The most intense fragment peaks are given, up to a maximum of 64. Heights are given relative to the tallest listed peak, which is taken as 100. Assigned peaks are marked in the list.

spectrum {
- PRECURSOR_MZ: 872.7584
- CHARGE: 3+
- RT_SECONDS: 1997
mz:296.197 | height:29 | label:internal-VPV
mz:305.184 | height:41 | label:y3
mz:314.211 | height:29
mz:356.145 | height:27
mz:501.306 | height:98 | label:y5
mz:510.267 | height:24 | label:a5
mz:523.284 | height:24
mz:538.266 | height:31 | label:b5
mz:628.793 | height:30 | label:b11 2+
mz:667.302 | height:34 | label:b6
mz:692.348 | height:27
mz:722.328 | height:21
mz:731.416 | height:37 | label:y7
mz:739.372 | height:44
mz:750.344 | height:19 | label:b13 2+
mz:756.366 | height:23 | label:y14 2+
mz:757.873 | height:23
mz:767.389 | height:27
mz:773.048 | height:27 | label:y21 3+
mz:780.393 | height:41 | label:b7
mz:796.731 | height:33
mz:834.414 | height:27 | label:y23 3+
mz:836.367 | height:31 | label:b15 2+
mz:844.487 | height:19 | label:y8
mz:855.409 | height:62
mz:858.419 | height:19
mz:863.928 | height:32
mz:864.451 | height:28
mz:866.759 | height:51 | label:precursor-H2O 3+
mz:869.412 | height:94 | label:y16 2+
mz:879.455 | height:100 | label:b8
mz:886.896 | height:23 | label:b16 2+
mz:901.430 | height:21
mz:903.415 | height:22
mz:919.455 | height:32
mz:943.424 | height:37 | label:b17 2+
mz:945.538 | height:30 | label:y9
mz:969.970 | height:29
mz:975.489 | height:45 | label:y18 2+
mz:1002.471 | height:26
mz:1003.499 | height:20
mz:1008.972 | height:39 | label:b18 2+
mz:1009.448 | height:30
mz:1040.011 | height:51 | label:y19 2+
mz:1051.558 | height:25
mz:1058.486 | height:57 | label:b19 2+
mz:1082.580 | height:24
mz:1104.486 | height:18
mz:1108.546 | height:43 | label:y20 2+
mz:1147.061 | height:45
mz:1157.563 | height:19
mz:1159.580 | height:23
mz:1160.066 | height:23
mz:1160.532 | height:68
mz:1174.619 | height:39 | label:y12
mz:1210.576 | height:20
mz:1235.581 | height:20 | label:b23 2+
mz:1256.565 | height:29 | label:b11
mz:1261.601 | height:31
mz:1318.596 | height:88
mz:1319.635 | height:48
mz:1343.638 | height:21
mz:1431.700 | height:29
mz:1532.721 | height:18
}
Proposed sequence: DLATHELVPEEWGGDTIMVPVSAK, carrying a sodium ion in place of a proton (+21.982 Da) at an undetermined site (prob. 90%)
Protein match: Translation initiation factor IF-2 (infB, Q1DAM6)

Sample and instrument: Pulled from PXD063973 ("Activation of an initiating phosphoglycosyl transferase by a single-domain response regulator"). This sample is of Myxococcus xanthus DK 1622 origin. Experimental condition: strain: DK1622 background; material: cells. Digestion was done with trypsin. Acquisition details: instrument Orbitrap Exploris 480, fragmentation HCD.